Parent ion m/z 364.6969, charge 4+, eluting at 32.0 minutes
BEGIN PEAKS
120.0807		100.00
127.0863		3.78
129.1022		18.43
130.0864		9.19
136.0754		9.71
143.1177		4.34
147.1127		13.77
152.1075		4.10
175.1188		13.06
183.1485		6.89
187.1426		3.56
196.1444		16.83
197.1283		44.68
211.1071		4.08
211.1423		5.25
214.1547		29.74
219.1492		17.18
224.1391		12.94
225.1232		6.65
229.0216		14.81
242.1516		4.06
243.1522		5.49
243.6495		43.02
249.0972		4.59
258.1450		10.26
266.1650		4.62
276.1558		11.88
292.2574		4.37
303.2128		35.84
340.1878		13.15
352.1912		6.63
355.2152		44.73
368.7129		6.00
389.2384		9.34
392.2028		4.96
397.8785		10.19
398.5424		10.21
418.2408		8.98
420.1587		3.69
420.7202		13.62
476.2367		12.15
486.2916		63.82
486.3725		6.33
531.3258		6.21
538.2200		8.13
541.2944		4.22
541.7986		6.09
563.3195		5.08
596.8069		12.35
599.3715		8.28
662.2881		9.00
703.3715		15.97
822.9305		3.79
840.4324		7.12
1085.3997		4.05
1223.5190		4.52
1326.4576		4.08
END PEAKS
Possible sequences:
* FVQLQHGDIDKR [near certain, 99%]
Modifications: none
Molecular formula: C64H102N20O19
Error: -3.1 ppm
From protein: Cytoplasmic polyadenylation element-binding protein 2 (CPEB2, Q7Z5Q1)
Taxon: Homo sapiens
Residues the ladder does not order: F1-Q3, L4-Q5, G7-D8
Ion assignments: Imm-F at 120.0807 | y_1 at 175.1188 | a_2 at 219.1492 | y_4 2+ at 266.1650 | y_2 at 303.2128 | y_6 2+ at 352.1912 | y_3 at 418.2408 | y_7 2+ at 420.7202 | y_8-NH3 2+ at 476.2367 | y_4 at 531.3258 | y_9 2+ at 541.2944 | y_10-NH3 2+ at 596.8069 | y_6 at 703.3715 | y_7 at 840.4324

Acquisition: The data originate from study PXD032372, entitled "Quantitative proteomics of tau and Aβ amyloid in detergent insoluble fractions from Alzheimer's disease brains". Sample organism: Homo sapiens. Sample details: material: frontal cortex; clinical group: Alzheimer's disease. Proteolysis: trypsin. Which instrument and fragmentation? Orbitrap Eclipse and HCD.